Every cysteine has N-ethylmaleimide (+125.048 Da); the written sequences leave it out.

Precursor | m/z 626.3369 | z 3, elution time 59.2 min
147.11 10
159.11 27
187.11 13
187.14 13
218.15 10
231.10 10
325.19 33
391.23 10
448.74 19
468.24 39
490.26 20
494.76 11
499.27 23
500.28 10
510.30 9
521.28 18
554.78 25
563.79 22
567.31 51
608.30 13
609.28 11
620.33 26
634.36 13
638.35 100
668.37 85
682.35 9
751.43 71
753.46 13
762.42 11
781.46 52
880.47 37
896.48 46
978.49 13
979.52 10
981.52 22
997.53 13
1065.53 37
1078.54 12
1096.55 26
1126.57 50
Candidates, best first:
* TLREPAIDTELAVSYAK (confidence 99%)
Modified residues: none | Monoisotopic mass: 1875.9942 Da | Precursor error: -2.8 ppm | Explained intensity: 83% | Cleavages seen: 11 of 16 | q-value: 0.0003 | Precursor neutral mass: 1875.989 Da | Stretches of unproven order: T1-E4, P5-A6, S14-Y15
Peak assignments: 147.11 -> y1 | 159.11 -> internal VS-CO | 187.11 -> internal VS | 187.14 -> a2 | 218.15 -> y2 | 231.10 -> internal TE | 391.23 -> b7++ | 448.74 -> b8++ | 468.24 -> y4 | 490.26 -> b9-H2O++ | 499.27 -> b9++ | 500.28 -> b4 | 554.78 -> b10-H2O++ | 563.79 -> b10++ | 567.31 -> y5 | 620.33 -> b11++ | 638.35 -> y6 | 668.37 -> b6 | 751.43 -> y7 | 753.46 -> a7 | 781.46 -> b7 | 880.47 -> y8 | 896.48 -> b8 | 979.52 -> b9-H2O | 981.52 -> y9 | 997.53 -> b9 | 1078.54 -> y10-H2O | 1096.55 -> y10 | 1126.57 -> b10

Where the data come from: Species in the dataset: Yarrowia lipolytica and Rhodotorula toruloides. Recorded for this sample: strain: IFO0880; material: cells; method: label-free data-dependent acquisition, Orbitrap Fusion Lumos. The protease used was trypsin. The technique used to fragment the peptides was HCD.